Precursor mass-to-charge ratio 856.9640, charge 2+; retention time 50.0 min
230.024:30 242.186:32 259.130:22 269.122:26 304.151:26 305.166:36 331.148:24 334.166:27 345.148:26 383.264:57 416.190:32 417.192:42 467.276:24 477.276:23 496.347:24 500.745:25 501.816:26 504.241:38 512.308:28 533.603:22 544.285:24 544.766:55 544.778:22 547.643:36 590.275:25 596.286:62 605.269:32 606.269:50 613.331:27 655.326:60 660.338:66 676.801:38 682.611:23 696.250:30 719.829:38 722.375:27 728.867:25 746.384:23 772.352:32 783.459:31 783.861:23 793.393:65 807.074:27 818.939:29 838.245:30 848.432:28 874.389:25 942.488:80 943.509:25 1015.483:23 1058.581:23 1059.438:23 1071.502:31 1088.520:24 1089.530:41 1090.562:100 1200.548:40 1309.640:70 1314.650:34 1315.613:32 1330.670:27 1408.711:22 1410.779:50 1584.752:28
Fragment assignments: 504.241: y4, 660.338: y5 +R, 1088.520: y9, 544.766: y9^2, 1330.670: y11 +LE, 722.375: y12^2 +I, 383.264: b3 +[Carbamidomethyl]-LVI, 496.347: b4 +L, 772.352: y6-NH3, 1071.502: y9-NH3, 1200.548: y10-NH3, 242.186: a2
Assignment: [Carbamidomethyl]-LVILEGELERAEER, probability 0.40
Neutral mass: 1711.913 Da

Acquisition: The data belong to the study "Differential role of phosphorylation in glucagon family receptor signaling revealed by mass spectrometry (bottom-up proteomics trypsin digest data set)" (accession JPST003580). The sample is from Homo sapiens. Sample details: strain: FreeStyle 293-F; material: cells; treatment: glucagon (1-29); dose: 1 µM; time: 10 min. enzyme=trypsin.